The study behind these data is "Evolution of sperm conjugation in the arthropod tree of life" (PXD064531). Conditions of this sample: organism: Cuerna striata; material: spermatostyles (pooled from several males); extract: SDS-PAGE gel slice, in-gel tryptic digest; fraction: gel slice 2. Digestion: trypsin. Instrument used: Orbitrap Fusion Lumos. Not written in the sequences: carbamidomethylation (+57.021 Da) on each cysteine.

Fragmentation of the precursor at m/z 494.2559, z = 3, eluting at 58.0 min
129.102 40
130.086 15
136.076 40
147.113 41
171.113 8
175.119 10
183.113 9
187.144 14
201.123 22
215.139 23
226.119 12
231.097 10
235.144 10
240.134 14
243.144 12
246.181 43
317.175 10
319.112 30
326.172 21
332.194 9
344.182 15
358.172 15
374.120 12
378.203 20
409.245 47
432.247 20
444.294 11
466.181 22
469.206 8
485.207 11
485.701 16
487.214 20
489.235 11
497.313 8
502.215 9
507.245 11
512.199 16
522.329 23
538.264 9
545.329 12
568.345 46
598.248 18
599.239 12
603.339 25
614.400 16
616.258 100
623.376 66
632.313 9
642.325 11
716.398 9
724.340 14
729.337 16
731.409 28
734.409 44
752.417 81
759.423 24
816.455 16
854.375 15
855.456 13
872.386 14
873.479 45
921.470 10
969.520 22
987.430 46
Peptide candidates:
#1 NKDEEIETLYVK (confidence 0.99)
Mass error: +0.1 ppm; Explained intensity: 55%; Bonds covered: 10 of 11; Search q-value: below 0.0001; Order not fixed by the main ion series: N1-K2
Fragment matches:
147.11	y1
246.18	y2
409.25	y3
522.33	y4
623.38	y5
752.42	y6
243.14	b2
358.17	b3
487.21	b4
616.26	b5
729.34	b6
129.10	y1-H2O
130.09	y1-NH3
734.41	y6-H2O
226.12	b2-NH3
469.21	b4-H2O
598.25	b5-H2O
187.14	TL-CO internal
215.14	TL internal
231.10	ET internal
326.17	IET-H2O internal
344.18	IET internal
374.12	DEE internal
378.20	TLY internal
502.22	KDEE internal
507.25	ETLY internal
136.08	imm(Y)